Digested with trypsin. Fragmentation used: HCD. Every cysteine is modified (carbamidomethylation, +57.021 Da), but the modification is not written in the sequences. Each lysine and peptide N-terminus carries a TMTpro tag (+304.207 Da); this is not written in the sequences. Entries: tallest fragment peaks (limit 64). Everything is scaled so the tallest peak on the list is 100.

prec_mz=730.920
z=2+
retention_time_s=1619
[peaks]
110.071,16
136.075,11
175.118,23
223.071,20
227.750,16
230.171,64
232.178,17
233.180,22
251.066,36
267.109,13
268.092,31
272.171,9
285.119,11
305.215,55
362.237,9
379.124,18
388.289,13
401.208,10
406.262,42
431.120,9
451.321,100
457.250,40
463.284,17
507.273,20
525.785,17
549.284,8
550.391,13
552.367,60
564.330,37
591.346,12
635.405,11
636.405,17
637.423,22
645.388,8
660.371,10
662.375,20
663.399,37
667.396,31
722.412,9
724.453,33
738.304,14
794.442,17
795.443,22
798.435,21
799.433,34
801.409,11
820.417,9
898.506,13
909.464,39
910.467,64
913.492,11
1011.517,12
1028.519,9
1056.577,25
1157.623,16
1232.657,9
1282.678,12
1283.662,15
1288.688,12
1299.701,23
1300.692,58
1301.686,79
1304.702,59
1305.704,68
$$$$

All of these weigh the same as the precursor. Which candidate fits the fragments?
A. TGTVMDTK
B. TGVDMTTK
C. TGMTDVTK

A (TGTVMDTK). In terms of matched b and y ions, the counts are 10 for A, 5 for B and 5 for C.

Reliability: very high
Fragment annotation:
451.321	y1
552.367	y2
305.215	tag ion
406.262	b1
909.464	b6
564.330	b3
663.399	b4
667.396	y3
798.435	y4
463.284	b2
794.442	b5
635.405	a4
645.388	b4-H2O